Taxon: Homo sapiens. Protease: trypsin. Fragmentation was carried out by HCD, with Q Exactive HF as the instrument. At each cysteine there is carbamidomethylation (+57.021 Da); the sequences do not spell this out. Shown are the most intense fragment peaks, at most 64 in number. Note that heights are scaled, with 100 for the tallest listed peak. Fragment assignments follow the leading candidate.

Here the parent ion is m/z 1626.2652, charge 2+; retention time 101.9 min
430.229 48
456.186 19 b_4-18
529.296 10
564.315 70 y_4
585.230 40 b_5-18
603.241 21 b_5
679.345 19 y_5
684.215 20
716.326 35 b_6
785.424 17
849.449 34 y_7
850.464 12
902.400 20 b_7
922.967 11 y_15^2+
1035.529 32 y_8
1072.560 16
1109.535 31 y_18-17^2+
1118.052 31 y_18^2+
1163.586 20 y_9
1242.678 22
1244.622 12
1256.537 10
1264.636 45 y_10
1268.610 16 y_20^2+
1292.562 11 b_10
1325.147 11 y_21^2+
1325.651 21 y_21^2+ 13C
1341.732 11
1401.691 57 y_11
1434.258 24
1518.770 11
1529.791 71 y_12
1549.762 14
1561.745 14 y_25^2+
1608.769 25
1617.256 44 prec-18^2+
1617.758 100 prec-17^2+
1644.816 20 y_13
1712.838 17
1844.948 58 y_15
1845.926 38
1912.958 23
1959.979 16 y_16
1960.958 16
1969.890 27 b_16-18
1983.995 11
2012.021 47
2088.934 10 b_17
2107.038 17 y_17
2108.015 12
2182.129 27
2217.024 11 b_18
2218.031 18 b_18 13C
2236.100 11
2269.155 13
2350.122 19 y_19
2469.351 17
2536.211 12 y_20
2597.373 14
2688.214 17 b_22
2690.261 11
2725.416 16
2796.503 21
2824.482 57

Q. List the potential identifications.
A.
* (ac)-SWGTELWDQFDSLDKHTQWGIDFLER (confidence 99%)

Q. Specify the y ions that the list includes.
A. y4, y5, y7, y8, y9, y10, y11, y12, y13, y15, y16, y17, y18, y19, y20, y21 and y25.